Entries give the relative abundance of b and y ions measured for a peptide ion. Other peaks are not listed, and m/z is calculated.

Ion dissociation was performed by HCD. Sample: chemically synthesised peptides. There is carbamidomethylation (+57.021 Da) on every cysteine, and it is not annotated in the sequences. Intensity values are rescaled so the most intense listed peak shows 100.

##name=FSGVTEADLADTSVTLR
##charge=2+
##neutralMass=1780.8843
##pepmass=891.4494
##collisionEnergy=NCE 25
m/z | intensidade | atribuição
--- | --- | ---
175.1190 | 8 | y1
235.1077 | 8 | b2
288.2030 | 5 | y2
292.1292 | 22 | b3
389.2507 | 24 | y3
391.1976 | 28 | b4
488.3191 | 6 | y4
492.2453 | 13 | b5
575.3511 | 14 | y5
621.2878 | 16 | b6
676.3988 | 24 | y6
692.3250 | 12 | b7
696.3542 | 8 | y13(2+)
774.3992 | 4 | y15(2+)
791.4258 | 53 | y7
807.3519 | 18 | b8
817.9152 | 2 | y16(2+)
862.4629 | 83 | y8
920.4360 | 16 | b9
975.5469 | 40 | y9
991.4731 | 8 | b10
1090.5739 | 75 | y10
1106.5000 | 5 | b11
1161.6110 | 73 | y11
1207.5477 | 2 | b12
1290.6536 | 49 | y12
1391.7013 | 100 | y13
1393.6482 | 1 | b14
1490.7697 | 2 | y14
1547.7911 | 6 | y15
END

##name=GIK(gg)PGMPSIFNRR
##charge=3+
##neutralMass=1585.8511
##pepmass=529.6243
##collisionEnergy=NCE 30
m/z | intensidade | atribuição
--- | --- | ---
171.1128 | 1 | b2
175.1190 | 2 | y1
413.2507 | 11 | b3
445.2538 | 3 | y7(2+)
539.2847 | 5 | y9(2+)
587.8111 | 100 | y10(2+)
708.8801 | 16 | y11(2+)
END

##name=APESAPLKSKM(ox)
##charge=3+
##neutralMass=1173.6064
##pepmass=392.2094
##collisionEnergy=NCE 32
m/z | intensidade | atribuição
--- | --- | ---
166.0532 | 41 | y1
169.0972 | 17 | b2
255.1412 | 5 | y4(2+)
294.1482 | 20 | y2
298.1397 | 2 | b3
311.6833 | 2 | y5(2+)
360.2097 | 100 | y6(2+)
381.1802 | 59 | y3
385.1718 | 77 | b4
395.7282 | 20 | y7(2+)
439.2442 | 19 | y8(2+)
456.2089 | 4 | b5
503.7655 | 25 | y9(2+)
509.2752 | 80 | y4
552.2919 | 8 | y10(2+)
622.3593 | 27 | y5
719.4120 | 74 | y6
790.4492 | 11 | y7
877.4811 | 13 | y8
1006.5237 | 4 | y9
END

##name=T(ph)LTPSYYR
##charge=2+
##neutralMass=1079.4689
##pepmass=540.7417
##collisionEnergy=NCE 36
m/z | intensidade | atribuição
--- | --- | ---
175.1190 | 25 | y1
295.1053 | 7 | b2
338.1823 | 13 | y2
343.1689 | 16 | y5(2+)
396.1530 | 2 | b3
501.2456 | 15 | y3
588.2776 | 82 | y4
685.3304 | 100 | y5
786.3781 | 15 | y6
899.4622 | 3 | y7
END

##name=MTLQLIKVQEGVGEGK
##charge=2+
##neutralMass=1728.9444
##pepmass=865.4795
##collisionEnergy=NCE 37
m/z | intensidade | atribuição
--- | --- | ---
147.1128 | 48 | y1
204.1343 | 98 | y2
233.0954 | 92 | b2
333.1768 | 17 | y3
346.1795 | 28 | b3
390.1983 | 100 | y4
474.2381 | 60 | b4
515.7800 | 10 | y10(2+)
546.2882 | 59 | y6
587.3221 | 48 | b5
675.3308 | 48 | y7
803.3893 | 43 | y8
902.4578 | 60 | y9
1030.5527 | 84 | y10
1143.6368 | 47 | y11
1256.7208 | 31 | y12
END

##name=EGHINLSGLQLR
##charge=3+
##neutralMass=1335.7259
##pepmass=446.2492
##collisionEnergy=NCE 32
m/z | intensidade | atribuição
--- | --- | ---
175.1190 | 26 | y1
208.6344 | 1 | y3(2+)
265.1765 | 4 | y4(2+)
276.1323 | 2 | b5(2+)
288.2030 | 23 | y2
324.1302 | 19 | b3
337.2032 | 2 | y6(2+)
416.2616 | 67 | y3
437.2143 | 10 | b4
529.3456 | 21 | y4
551.2573 | 39 | b5
586.3671 | 100 | y5
664.3413 | 19 | b6
673.3992 | 39 | y6
751.3734 | 2 | b7
786.4832 | 2 | y7
808.3948 | 9 | b8
END

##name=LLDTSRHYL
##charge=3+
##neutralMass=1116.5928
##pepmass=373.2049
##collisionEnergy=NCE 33
m/z | intensidade | atribuição
--- | --- | ---
132.1019 | 30 | y1
227.1754 | 7 | b2
295.1652 | 40 | y2
338.1823 | 4 | y5(2+)
388.7061 | 40 | y6(2+)
432.2242 | 20 | y3
446.2196 | 80 | y7(2+)
493.7563 | 6 | b8(2+)
502.7616 | 32 | y8(2+)
530.2820 | 8 | b5
588.3253 | 12 | y4
675.3573 | 57 | y5
776.4050 | 92 | y6
891.4319 | 100 | y7
END

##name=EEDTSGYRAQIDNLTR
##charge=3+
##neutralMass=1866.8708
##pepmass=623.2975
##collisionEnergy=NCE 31
m/z | intensidade | atribuição
--- | --- | ---
175.1190 | 5 | y1
259.0925 | 7 | b2
276.1666 | 3 | y2
389.2507 | 2 | y3
503.2936 | 19 | y4
543.8044 | 9 | y9(2+)
618.3206 | 16 | y5
625.3360 | 12 | y10(2+)
653.8467 | 80 | y11(2+)
697.3628 | 100 | y12(2+)
731.4046 | 10 | y6
747.8866 | 35 | y13(2+)
805.4001 | 58 | y14(2+)
859.4632 | 2 | y7
869.9214 | 5 | y15(2+)
930.5003 | 4 | y8
END

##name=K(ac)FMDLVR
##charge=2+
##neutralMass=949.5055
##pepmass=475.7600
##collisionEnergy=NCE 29
m/z | intensidade | atribuição
--- | --- | ---
175.1190 | 12 | y1
274.1874 | 6 | y2
318.1812 | 20 | b2
387.2714 | 17 | y3
449.2217 | 5 | b3
502.2984 | 26 | y4
564.2487 | 4 | b4
633.3389 | 100 | y5
780.4073 | 55 | y6
END

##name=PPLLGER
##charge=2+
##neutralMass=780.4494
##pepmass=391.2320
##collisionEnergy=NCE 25
m/z | intensidade | atribuição
--- | --- | ---
175.1190 | 6 | y1
195.1128 | 4 | b2
308.1969 | 3 | b3
342.7056 | 100 | y6(2+)
361.1830 | 10 | y3
421.2809 | 3 | b4
474.2671 | 29 | y4
587.3511 | 27 | y5
607.3450 | 2 | b6
684.4039 | 99 | y6
END